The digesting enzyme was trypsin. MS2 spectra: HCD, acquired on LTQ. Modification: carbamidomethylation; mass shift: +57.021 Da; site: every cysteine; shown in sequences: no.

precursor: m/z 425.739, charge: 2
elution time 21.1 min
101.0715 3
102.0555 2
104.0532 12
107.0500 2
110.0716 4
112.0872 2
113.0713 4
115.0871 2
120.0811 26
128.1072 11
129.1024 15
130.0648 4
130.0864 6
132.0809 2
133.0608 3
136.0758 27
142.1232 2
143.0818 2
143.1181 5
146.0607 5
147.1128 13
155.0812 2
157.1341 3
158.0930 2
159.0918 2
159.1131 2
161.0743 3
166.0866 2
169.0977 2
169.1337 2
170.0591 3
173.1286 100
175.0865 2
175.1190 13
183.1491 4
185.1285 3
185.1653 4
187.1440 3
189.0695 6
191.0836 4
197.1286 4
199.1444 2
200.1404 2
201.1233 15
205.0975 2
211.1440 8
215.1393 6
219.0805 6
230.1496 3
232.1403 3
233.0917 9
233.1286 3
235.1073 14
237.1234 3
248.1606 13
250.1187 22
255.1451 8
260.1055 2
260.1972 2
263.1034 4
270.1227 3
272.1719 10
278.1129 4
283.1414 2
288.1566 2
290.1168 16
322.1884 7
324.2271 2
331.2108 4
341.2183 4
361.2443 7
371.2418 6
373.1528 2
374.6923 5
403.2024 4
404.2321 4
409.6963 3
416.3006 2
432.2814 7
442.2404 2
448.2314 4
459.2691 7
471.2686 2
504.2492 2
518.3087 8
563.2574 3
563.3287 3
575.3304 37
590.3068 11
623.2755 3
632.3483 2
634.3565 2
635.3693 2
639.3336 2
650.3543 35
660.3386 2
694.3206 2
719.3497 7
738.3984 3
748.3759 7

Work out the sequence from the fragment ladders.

The precursor at m/z 425.739, charge 2+, has a neutral mass of 849.463 Da.

y ions read from the C-terminal end; the starting point is water plus a proton (19.018):
y1 147.1128: +128.0950 = K
y2 248.1606: +101.0478 = T
y3 361.2443: +113.0837 = L/I
y4 432.2814: +71.0371 = A
y6 650.3543: +218.0729 = a gap consistent with A + M(+15.99), or M + S
From the last y ion to the whole peptide (MH+): 200.12 = a gap consistent with L/I + S, or T + V

b-ion series, N-terminus onward, starting at 1.007 (a proton):
b2 201.1233: +200.1160 = a gap consistent with L/I + S, or T + V
b3 288.1566: +87.0333 = S

Across the two ladders, b 288.1566 to the complement of y 432.2814: 131.04 = M

What the steps support is (200.1160 Da)SMALTK; they leave the rest open. Each L may be isoleucine.

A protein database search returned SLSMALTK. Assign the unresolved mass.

Gap 200.1160 -> SL (200.116)
Calculated mass 849.463 Da; observed 849.463 Da.

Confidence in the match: very strong, 99%
Annotation:
a2	173.1286
y6	650.3543
int. SMA	290.1168
b2	201.1233
y1-H2O	129.1024
y2	248.1606
y1	147.1128
imm. M	104.0532
y3	361.2443
y4	432.2814
y1-NH3	130.0864
int. LSMA	403.2024
y2-H2O	230.1496
y6-H2O	632.3483
b3	288.1566